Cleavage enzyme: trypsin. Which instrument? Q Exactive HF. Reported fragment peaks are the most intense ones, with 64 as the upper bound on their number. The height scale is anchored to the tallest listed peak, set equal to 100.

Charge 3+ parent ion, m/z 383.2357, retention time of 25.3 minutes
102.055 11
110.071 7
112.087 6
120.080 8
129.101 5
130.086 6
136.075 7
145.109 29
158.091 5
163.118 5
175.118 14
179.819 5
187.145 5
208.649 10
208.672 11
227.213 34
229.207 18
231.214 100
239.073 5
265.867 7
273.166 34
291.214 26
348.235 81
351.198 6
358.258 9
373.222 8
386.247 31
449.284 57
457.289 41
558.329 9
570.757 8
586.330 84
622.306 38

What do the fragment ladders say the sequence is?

The precursor ion (m/z 383.2357, charge 3+) has a neutral mass of 1146.685 Da.

y series, C-terminal end first, starting from the mass of water plus a proton (19.018):
y1 291.214: +272.196 = K(+144.10)
y2 348.235: +57.021 = G
y3 449.284: +101.049 = T
Last y ion to whole peptide (MH+): 698.41 = a stretch that the mass alone does not identify

b fragments, read from the N-terminus, starting with one proton (1.007):
b1 273.166: +272.159 = Q with the terminal +144.10
b2 386.247: +113.081 = L/I
b3 457.289: +71.042 = A
b4 586.330: +129.041 = E

The complement of y 449.284 lies 113.09 from b 586.330: L/I

(itraq4)-QLAELTGK(itraq4) matches; calculated mass 1146.685 Da. Telling L from I takes more than these masses.

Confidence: 99%
Assignments: 586.330 b4; 348.235 y2; 449.284 y3; 457.289 b3; 273.166 b1; 386.247 b2; 145.109 whole tag; 291.214 y1; 102.055 imm(E); 358.258 a2